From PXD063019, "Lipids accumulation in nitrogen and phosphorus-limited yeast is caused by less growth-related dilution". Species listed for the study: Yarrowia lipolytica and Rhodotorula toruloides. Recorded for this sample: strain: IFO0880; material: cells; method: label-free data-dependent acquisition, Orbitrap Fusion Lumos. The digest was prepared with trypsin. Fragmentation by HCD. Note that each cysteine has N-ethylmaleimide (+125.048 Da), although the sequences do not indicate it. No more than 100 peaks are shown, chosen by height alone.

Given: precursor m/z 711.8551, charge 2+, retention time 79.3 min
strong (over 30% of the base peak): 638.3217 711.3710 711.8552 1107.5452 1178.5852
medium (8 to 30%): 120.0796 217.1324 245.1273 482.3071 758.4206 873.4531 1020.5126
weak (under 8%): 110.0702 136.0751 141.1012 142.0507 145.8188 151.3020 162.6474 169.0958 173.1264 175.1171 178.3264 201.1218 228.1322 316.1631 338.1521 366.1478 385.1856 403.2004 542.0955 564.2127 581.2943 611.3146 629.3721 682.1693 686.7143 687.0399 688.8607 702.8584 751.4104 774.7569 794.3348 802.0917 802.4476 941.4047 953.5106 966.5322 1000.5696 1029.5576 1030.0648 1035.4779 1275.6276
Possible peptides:
- FPASFDEFPPLR - almost certain
Mods: none; Chemical formula: C69H95N15O18; Calculated mass: 1421.6980 Da; Bonds covered: 9 of 11; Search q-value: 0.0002
Matched peaks:
mz,ion
120.0796,imm F
141.1012,int(PA-CO)
169.0958,int(PA)
175.1171,y1+
217.1324,a2+
245.1273,b2+
316.1631,b3+
385.1856,b4-H2O+
403.2004,b4+
482.3071,y4+
629.3721,y5+
638.3217,y11++
702.8584,precursor-H2O++
711.8552,precursor++
758.4206,y6+
794.3348,b7+
873.4531,y7+
941.4047,b8+
1020.5126,y8+
1107.5452,y9+
1178.5852,y10+
1275.6276,y11+